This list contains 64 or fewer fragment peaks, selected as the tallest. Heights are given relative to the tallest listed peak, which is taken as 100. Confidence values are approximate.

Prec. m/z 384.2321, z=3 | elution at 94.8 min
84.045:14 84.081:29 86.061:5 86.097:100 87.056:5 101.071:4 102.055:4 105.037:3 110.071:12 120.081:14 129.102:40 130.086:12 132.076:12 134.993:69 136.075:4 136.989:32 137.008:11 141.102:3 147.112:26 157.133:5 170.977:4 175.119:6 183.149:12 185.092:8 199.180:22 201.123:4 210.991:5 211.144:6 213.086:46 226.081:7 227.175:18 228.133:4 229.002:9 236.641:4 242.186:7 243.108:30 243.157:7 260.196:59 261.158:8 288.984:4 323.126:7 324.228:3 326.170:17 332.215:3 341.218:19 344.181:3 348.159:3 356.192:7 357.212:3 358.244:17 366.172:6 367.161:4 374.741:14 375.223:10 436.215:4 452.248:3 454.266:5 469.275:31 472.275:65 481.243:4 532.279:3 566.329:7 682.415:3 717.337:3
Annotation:
mz,ion
147.112,y1 +K
260.196,y2 +L
375.223,y3 +D
472.275,y4 +P
236.641,y4^2
682.415,y6 +PL
227.175,b2 +LI
341.218,b3 +N
469.275,b4 +Q
566.329,b5 +P
129.102,y1-H2O
130.086,y1-NH3
242.186,y2-H2O
357.212,y3-H2O
454.266,y4-H2O
452.248,b4-NH3
199.180,a2
183.149,internal PL-CO
185.092,internal PD-CO
211.144,internal PL
213.086,internal PD
228.133,internal IN
243.108,internal NQ
326.170,internal LPD
356.192,internal INQ
84.045,imm Q-NH3
84.081,imm K-NH3
86.097,imm L/I
87.056,imm N
101.071,imm Q
Ranking:
  LINQPLPDLK: very strong, 99%
PTMs: none
Theoretical neutral mass: 1149.6758 Da
Precursor error: -1.1 ppm
Bonds covered: 8 of 9

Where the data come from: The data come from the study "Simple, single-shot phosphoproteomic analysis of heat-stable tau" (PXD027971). Species in the dataset: Macaca mulatta and Rattus norvegicus. Sample details: material: dorsolateral prefrontal cortex; time: 25.3 years of age; age group: aged; extract: heat-stable fraction, total lysate (unenriched). The protein sample was treated with trypsin for digestion. MS/MS acquired on Q Exactive.